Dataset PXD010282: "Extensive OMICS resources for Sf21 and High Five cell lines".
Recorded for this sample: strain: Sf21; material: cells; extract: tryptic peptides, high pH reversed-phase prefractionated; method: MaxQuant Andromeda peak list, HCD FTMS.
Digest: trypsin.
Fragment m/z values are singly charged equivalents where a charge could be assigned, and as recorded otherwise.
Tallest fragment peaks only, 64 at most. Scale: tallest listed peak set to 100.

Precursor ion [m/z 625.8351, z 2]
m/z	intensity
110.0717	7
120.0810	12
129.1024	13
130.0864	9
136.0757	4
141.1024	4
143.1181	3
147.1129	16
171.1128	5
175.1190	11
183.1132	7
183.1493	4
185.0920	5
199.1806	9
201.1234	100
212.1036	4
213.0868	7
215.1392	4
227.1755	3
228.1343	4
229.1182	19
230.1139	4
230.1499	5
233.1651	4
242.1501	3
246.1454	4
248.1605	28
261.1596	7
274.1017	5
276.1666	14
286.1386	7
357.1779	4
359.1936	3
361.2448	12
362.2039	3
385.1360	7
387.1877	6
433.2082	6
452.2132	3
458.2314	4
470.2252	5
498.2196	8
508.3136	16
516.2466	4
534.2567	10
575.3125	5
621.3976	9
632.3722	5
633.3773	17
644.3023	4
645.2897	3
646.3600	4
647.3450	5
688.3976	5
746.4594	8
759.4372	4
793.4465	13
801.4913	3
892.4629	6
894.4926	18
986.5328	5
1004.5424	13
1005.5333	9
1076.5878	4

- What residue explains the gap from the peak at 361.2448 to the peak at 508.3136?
  The match is phenylalanine (F): gap 147.0688, residue mass 147.0684.

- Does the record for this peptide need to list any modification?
  No modifications to list.

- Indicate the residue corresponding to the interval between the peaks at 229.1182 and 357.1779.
  That is a gap of 128.0597, so it matches glutamine (Q) (residue mass 128.0586).

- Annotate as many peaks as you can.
  imm. F 120.0810
y1-H2O 129.1024
y1-NH3 130.0864
y1 147.1129
a2 201.1234
QT-H2O internal 212.1036
IT internal 215.1392
b2 229.1182
QT internal 230.1139
y2-H2O 230.1499
IF-CO internal 233.1651
LQ internal 242.1501
y2 248.1605
IF internal 261.1596
TGD internal 274.1017
GDI internal 286.1386
b3 357.1779
y3 361.2448
TGDI internal 387.1877
GDIF internal 433.2082
b5-NH3 498.2196
y4 508.3136
y5 621.3976
y7 793.4465
y8 894.4926
y9-H2O 1004.5424
y9-NH3 1005.5333

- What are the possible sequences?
  #1 DLQTGDIFITK (confident, 99%)

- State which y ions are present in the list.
  y1, y2, y3, y4, y5, y7 and y8.

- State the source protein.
  Protein C12orf4 homolog (LOC118270323, A0A9R0D6D0, Spodoptera frugiperda), residues 398 to 408.